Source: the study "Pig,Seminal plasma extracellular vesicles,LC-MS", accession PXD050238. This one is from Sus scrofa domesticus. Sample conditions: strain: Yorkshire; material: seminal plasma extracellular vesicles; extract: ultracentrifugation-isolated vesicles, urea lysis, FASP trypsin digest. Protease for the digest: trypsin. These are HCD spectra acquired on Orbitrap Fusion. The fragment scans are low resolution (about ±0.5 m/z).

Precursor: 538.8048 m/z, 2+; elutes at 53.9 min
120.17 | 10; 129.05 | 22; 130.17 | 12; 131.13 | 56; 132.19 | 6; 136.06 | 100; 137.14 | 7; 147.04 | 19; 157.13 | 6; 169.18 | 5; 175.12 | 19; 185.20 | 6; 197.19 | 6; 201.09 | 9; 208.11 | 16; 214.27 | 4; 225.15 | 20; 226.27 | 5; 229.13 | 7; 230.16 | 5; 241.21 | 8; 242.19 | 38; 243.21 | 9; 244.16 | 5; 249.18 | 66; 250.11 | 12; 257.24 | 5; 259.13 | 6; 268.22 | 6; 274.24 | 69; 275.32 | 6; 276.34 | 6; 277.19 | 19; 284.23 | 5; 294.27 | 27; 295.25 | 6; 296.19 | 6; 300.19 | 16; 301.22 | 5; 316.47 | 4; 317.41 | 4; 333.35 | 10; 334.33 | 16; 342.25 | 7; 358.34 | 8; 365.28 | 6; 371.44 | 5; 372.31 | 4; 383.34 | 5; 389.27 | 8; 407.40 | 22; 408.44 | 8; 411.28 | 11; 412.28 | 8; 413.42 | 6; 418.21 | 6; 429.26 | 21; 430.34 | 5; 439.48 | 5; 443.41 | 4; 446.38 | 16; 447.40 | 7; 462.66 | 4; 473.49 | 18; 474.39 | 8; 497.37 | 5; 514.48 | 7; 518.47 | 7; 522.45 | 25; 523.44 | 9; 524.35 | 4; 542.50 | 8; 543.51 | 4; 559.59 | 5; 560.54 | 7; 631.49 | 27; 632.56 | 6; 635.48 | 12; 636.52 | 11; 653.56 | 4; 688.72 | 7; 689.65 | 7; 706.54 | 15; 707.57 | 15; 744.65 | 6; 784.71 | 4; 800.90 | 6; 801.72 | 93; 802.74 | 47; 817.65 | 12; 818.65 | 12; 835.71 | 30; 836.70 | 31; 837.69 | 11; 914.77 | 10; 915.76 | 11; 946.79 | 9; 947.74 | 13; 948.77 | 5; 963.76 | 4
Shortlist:
- LQEALN(deam)LFK, 99%
Elemental formula: C50H81N11O15 | Theoretical neutral mass: 1075.5914 Da | Precursor error: +3.4 ppm | Explained intensity: 16% | Bonds covered: 6 of 8 | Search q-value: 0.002
Peak assignments:
m/z 294.27: y2
m/z 407.40: y3
m/z 522.45: y4
m/z 635.48: y5
m/z 706.54: y6
m/z 835.71: y7
m/z 242.19: b2
m/z 371.44: b3
m/z 225.15: b2-NH3
m/z 214.27: a2
m/z 120.17: immonium F
m/z 408.44: y3 13C
m/z 523.44: y4 13C